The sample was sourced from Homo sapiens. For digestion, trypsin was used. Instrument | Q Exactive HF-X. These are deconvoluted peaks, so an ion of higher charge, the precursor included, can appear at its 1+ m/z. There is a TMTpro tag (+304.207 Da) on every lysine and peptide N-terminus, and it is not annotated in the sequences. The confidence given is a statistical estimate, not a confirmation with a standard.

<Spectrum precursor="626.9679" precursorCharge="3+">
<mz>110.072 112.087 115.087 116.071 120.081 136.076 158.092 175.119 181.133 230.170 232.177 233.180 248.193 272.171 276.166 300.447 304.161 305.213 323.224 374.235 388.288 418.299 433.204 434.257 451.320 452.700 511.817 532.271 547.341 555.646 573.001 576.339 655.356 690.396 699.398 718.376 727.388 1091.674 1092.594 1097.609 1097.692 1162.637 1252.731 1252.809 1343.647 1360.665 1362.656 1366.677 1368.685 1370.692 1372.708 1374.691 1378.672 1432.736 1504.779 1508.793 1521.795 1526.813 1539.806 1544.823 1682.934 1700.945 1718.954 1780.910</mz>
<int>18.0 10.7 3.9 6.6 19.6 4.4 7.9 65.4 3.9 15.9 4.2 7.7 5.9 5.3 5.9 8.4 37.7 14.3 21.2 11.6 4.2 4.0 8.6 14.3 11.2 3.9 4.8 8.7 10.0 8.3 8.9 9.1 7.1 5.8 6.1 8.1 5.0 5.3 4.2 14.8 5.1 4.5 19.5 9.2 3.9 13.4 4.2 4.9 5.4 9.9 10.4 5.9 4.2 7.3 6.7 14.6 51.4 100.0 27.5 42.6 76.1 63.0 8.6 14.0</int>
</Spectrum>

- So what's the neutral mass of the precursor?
  A neutral mass of 1877.882 Da follows from (m/z − 1.00728) × 3.

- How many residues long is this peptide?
  The peptide has 9 residues.

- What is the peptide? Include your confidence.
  {"S(ph)FS(ph)KEVEER": "secure"}

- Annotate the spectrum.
  175.119 y1+ | 304.161 y2+ | 433.204 y3+ | 532.271 y4+ | 158.092 y1-NH3+ | 1162.637 y7-H3PO4+ | 655.356 y8-H3PO4++ | 112.087 Imm-R-NH3 | 120.081 Imm-F | 305.213 cleaved tag

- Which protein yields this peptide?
  Eukaryotic translation initiation factor 4 gamma 1 (EIF4G1, Q04637), residues 1185 to 1193.

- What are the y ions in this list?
  y1, y2, y3 and y4.

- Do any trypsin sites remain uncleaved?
  missed=1; after K4.

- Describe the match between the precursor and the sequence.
  Theory gives m/z 626.9680; the error is then -0.2 ppm.